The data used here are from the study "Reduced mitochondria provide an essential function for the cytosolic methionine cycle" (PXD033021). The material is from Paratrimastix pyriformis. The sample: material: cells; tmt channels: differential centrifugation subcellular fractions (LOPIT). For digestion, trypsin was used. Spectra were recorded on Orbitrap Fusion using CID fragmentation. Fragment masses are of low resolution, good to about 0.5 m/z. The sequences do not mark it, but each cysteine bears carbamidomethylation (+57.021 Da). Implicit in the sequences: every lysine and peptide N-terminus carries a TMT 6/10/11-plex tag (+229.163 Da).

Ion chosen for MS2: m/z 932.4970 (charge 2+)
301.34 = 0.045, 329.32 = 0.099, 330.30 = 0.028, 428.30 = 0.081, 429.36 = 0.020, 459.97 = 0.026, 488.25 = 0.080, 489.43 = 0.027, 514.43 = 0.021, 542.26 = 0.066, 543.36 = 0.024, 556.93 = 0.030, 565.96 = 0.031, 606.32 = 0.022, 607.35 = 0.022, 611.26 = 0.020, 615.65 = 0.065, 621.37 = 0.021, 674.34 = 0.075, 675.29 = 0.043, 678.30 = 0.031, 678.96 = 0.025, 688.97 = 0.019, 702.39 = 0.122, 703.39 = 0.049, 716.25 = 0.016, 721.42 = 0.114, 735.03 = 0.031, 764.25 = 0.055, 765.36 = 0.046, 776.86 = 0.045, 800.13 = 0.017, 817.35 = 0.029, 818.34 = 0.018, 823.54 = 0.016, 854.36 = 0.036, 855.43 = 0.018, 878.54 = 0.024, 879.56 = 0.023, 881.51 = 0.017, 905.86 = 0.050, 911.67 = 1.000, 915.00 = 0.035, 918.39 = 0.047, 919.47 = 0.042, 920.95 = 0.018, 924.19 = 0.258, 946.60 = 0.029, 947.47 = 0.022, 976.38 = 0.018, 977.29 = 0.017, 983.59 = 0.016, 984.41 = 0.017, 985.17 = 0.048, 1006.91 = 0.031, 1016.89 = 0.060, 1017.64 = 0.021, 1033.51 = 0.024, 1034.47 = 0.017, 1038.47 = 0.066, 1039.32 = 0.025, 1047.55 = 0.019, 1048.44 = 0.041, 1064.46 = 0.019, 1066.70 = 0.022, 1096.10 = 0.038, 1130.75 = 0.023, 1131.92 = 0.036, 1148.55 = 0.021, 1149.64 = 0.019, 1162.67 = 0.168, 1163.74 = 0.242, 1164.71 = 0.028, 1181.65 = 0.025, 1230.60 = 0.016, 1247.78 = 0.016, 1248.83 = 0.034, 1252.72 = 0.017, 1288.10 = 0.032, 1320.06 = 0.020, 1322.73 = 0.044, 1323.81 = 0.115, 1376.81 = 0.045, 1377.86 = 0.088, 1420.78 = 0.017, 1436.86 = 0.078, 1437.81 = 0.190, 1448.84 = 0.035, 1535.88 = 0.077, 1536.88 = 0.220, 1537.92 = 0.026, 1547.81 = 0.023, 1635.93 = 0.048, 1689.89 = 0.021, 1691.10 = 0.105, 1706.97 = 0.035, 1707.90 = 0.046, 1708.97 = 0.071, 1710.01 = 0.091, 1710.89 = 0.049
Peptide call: VVNCPFTTVEALER
Confidence: confident
Modifications: only the fixed ones
Chemical formula: C79[13C]4H135N20[15N]O25S
Theoretical neutral mass: 1862.9763 Da
Error: +1.7 ppm
Share of listed intensity explained: 24%
Bonds covered: 10 of 13
Protein: Pyruvate:ferredoxin oxidoreductase (PAPYR_12211, A0ABQ8U3W5)
Location: 1226-1239
Organism: Paratrimastix pyriformis
Annotated peaks:
301.34	a(1)
329.32	b(1)
428.30	b(2)
429.36	b(2) M+1
459.97	y(8)²⁺
488.25	y(4)
489.43	y(4) M+1
514.43	a(3)
542.26	b(3)
543.36	b(3) M+1
674.34	a(4)
702.39	b(4)
703.39	b(4) M+1
817.35	y(7)
818.34	y(7) M+1
946.60	b(6)
947.47	b(6) M+1
1130.75	b(8)-H2O
1148.55	b(8)
1149.64	b(8) M+1
1162.67	y(10)
1247.78	b(9)
1322.73	y(11)
1376.81	b(10)
1436.86	y(12)
1535.88	y(13)
1689.89	b(13)